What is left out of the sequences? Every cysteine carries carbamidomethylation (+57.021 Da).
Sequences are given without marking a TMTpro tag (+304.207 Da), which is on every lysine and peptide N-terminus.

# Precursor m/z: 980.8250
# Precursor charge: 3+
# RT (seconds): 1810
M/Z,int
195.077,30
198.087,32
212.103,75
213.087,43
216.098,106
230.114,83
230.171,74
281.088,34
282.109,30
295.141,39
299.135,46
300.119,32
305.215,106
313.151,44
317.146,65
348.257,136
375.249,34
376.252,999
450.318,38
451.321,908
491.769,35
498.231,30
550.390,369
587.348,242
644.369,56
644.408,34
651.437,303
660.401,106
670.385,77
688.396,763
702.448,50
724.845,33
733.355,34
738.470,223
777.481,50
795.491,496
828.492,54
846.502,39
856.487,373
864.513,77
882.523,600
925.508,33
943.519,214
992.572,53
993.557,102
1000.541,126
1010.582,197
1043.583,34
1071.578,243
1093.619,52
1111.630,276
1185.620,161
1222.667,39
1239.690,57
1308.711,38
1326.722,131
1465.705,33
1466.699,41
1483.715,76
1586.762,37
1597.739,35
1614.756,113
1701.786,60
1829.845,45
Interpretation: APNTPASGANGDGS[-18.0106]MSQTQSGSTVK (tentative); else APNTPASGANGD[-18.0106]GSMSQTQSGSTVK (doubtful)
These differ only in where the modification sits.
Source protein: Protease 1 (P15636)
Fragment ions (first sequence):
451.321 y1
550.390 y2
651.437 y3
738.470 y4
795.491 y5
882.523 y6
1010.582 y7
1111.630 y8
1239.690 y9
1326.722 y10
376.252 b1
587.348 b3
688.396 b4
856.487 b6
943.519 b7
1000.541 b8
1071.578 b9
1185.620 b10
1483.715 b14
1614.756 b15
1701.786 b16
1829.845 b17
777.481 y5-H2O
864.513 y6-H2O
992.572 y7-H2O
993.557 y7-NH3
1093.619 y8-H2O
1222.667 y9-NH3
1308.711 y10-H2O
670.385 b4-H2O
925.508 b7-H2O
1465.705 b14-H2O
1466.699 b14-NH3
1597.739 b15-NH3
348.257 a1
660.401 a4
828.492 a6
1043.583 a9
1586.762 a15
198.087 int(NT-H2O)
212.103 int(PN)
216.098 int(NT)
230.114 int(QT)
295.141 int(PNT-H2O)
299.135 int(SQT-H2O)
313.151 int(PNT)
317.146 int(SQT)
498.231 int(PASGAN)
305.215 whole tag

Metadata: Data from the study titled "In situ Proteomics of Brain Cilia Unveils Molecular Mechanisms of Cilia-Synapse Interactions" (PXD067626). The specimen is from Mus musculus. Conditions of this sample: extract: streptavidin-enriched biotinylated proteins; fraction: fraction 5. Peptides were generated by digestion with trypsin. Ion dissociation was performed by HCD.